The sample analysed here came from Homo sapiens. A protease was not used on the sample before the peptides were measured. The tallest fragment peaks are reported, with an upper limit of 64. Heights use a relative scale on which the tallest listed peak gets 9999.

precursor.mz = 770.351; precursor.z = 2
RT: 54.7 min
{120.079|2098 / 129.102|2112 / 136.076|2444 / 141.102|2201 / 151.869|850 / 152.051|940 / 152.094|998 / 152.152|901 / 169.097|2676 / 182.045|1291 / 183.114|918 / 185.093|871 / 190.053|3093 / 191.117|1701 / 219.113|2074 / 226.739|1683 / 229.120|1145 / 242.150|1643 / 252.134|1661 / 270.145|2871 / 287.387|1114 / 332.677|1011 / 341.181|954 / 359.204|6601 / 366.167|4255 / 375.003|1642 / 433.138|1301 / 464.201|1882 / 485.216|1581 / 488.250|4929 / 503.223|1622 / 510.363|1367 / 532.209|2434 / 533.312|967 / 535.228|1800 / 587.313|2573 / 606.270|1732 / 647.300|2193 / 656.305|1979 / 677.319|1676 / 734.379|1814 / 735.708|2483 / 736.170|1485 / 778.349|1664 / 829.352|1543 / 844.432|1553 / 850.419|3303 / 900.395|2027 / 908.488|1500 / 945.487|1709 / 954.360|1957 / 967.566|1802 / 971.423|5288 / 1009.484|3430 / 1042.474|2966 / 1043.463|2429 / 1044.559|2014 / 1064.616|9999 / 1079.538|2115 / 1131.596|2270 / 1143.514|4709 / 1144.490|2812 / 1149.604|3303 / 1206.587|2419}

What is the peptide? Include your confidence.
LDPATAAAYYHPSY (99%)

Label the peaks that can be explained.
136.076 Imm-Y
229.120 b2
252.134 internal PAT-H2O
270.145 internal PAT
341.181 internal PATA
366.167 y3
485.216 y4-H2O
503.223 y4
535.228 internal AYYH
647.300 y12-H2O 2+
656.305 y12 2+
829.352 y6
900.395 y7
971.423 y8
1042.474 y9
1143.514 y10

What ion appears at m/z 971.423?
mz=971.423; ion=y8; description=the last 8 residues (AAYYHPSY), charge 1+

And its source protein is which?
Genetic suppressor element 1 (GSE1, Q14687), residues 241 to 254.

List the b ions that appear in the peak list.
b2.